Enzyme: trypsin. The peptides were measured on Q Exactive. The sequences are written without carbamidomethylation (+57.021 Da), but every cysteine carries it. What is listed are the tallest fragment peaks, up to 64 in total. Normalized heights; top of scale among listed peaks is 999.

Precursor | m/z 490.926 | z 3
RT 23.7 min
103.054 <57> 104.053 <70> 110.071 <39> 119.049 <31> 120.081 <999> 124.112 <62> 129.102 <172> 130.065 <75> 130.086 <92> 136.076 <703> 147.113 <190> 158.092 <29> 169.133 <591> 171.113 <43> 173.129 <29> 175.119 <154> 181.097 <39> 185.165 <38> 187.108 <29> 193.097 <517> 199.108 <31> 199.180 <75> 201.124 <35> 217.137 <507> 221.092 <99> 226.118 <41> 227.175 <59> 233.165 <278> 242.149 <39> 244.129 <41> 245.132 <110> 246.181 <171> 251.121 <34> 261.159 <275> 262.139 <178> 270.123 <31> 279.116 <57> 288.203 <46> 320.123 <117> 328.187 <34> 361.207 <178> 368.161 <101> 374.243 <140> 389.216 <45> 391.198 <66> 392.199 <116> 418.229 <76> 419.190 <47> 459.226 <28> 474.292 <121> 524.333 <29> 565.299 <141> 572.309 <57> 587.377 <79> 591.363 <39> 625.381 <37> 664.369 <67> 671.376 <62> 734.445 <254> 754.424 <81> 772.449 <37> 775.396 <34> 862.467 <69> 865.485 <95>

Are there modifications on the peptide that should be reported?
The answer is no.

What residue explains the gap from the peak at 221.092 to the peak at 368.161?
That is a gap of 147.069, so it matches phenylalanine (F) (residue mass 147.068).

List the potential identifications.
#1 GYFIQPTVFGDVK (0.99)

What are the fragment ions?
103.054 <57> [none] 104.053 <70> [none] 110.071 <39> [none] 119.049 <31> [none] 120.081 <999> [immonium F] 124.112 <62> [none] 129.102 <172> [y1-H2O] 130.065 <75> [none] 130.086 <92> [y1-NH3] 136.076 <703> [immonium Y] 147.113 <190> [y1] 158.092 <29> [none] 169.133 <591> [none] 171.113 <43> [int. PT-CO] 173.129 <29> [int. TV-CO] 175.119 <154> [none] 181.097 <39> [int. PT-H2O] 185.165 <38> [none] 187.108 <29> [none] 193.097 <517> [a2] 199.108 <31> [int. PT] 199.180 <75> [none] 201.124 <35> [int. TV] 217.137 <507> [none] 221.092 <99> [b2] 226.118 <41> [int. QP] 227.175 <59> [none] 233.165 <278> [int. FI-CO] 242.149 <39> [int. IQ] 244.129 <41> [none] 245.132 <110> [none] 246.181 <171> [y2] 251.121 <34> [none] 261.159 <275> [int. FI] 262.139 <178> [none] 270.123 <31> [none] 279.116 <57> [none] 288.203 <46> [none] 320.123 <117> [int. FGD] 328.187 <34> [none] 361.207 <178> [y3] 368.161 <101> [b3] 374.243 <140> [none] 389.216 <45> [int. FIQ] 391.198 <66> [none] 392.199 <116> [none] 418.229 <76> [y4] 419.190 <47> [int. VFGD] 459.226 <28> [none] 474.292 <121> [none] 524.333 <29> [none] 565.299 <141> [y5] 572.309 <57> [none] 587.377 <79> [none] 591.363 <39> [none] 625.381 <37> [none] 664.369 <67> [y6] 671.376 <62> [none] 734.445 <254> [none] 754.424 <81> [none] 772.449 <37> [none] 775.396 <34> [none] 862.467 <69> [y8] 865.485 <95> [none]

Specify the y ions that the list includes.
y1, y2, y3, y4, y5, y6 and y8.

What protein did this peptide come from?
Aldehyde dehydrogenase, mitochondrial (Aldh2, P47738), residues 397 to 409.

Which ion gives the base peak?
The ion immonium F accounts for m/z 120.081: the immonium ion of phenylalanine.